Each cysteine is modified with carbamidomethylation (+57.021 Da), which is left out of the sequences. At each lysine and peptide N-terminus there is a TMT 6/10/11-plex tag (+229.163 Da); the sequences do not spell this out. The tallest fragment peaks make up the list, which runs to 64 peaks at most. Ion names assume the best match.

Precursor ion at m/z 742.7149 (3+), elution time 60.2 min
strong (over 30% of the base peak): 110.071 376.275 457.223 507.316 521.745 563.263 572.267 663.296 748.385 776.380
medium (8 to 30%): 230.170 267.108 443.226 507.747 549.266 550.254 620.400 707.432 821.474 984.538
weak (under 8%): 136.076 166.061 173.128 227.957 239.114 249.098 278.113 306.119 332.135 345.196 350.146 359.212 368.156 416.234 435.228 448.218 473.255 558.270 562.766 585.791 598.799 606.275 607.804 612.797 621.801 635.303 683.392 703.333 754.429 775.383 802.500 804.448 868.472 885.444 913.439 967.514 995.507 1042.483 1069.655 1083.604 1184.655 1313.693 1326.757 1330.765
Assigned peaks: 110.071: imm. H; 136.076: imm. Y; 230.170: whole tag; 239.114: int. HE-CO; 249.098: int. HE-H2O; 267.108: int. HE; 278.113: int. YN; 350.146: int. HET-H2O; 359.212: b1; 368.156: int. HET; 376.275: y1; 448.218: b6-H2O++; 457.223: b6++; 507.316: y2; 521.745: b7++; 563.263: b8-H2O++; 572.267: b8++; 606.275: b3; 612.797: b9-H2O++; 620.400: y3; 621.801: b9++; 635.303: a4; 663.296: b4; 703.333: b10++; 707.432: y4; 748.385: a5; 776.380: b5; 804.448: y5-NH3; 821.474: y5; 885.444: a6; 913.439: b6; 967.514: y6-NH3; 984.538: y6; 1042.483: b7; 1083.604: y7; 1184.655: y8; 1313.693: y9
Rank 1: ESCGIHETVYNSIMK (prob. 0.99)
Modified residues: only the fixed ones
Chemical formula: C90[13C]8H158N22[15N]2O30S2
Theoretical neutral mass: 2225.1226 Da
Cleavages seen: 13 of 14
Neutral mass: 2225.123 Da
Peptide ends: one end was not made by the enzyme

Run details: The sample originates from Drosophila melanogaster. Conditions of this sample: material: embryos; time: 18-24 h after egg laying; extract: anti-HA immunoprecipitation; mixed conditions: BRWD3-HA IP and Oregon-R control IP, 3 replicates each. The peptides come from proteins digested with trypsin. Acquired on Orbitrap Fusion with HCD.